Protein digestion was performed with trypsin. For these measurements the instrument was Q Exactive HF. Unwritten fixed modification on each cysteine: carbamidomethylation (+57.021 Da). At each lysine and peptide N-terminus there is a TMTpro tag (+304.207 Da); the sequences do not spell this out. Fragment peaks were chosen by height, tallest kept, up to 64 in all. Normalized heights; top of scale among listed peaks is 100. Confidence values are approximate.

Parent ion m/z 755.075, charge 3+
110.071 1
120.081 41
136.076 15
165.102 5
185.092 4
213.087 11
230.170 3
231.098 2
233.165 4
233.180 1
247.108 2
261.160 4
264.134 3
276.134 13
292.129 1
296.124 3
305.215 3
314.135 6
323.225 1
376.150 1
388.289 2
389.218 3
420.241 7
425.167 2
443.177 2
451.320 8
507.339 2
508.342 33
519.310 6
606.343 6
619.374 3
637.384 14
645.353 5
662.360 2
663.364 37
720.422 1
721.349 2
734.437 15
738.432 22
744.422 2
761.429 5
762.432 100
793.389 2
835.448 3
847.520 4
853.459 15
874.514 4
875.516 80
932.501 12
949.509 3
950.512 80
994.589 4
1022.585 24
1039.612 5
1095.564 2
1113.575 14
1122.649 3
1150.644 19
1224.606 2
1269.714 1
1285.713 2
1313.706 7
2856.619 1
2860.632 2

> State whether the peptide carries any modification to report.
Nope.

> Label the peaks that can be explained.
762.43 = b5, 875.52 = b6, 950.51 = y6, 120.08 = Imm-F, 663.36 = b4, 508.34 = y2, 1022.59 = b7, 738.43 = y4, 1150.64 = b8, 136.08 = Imm-Y, 734.44 = a5, 853.46 = y5, 1113.58 = y7, 637.38 = y3, 276.13 = internal-FQ, 932.50 = y6-H2O, 213.09 = internal-PD, 451.32 = y1, 1313.71 = b9, 420.24 = b1, 519.31 = b2, 314.14 = internal-PDT, 606.34 = b3, 645.35 = b4-H2O, 185.09 = internal-PD-CO, 233.17 = internal-LF-CO, 847.52 = a6, 994.59 = a7, 261.16 = internal-LF, 1122.65 = a8, 835.45 = y5-H2O, 296.12 = internal-PDT-H2O, 619.37 = y3-H2O, 264.13 = internal-QY-CO, 305.22 = whole tag, 389.22 = internal-LFQ, 443.18 = internal-PDTE, 1285.71 = a9, 1095.56 = y7-H2O, 231.10 = internal-TE, 1224.61 = y8-NH3, 744.42 = b5-H2O, 292.13 = internal-QY, 376.15 = internal-YPD, 720.42 = y4-H2O

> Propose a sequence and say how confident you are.
DVSGVLFQYPDTEGK, 99%

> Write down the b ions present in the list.
b1, b2, b3, b4, b5, b6, b7, b8 and b9.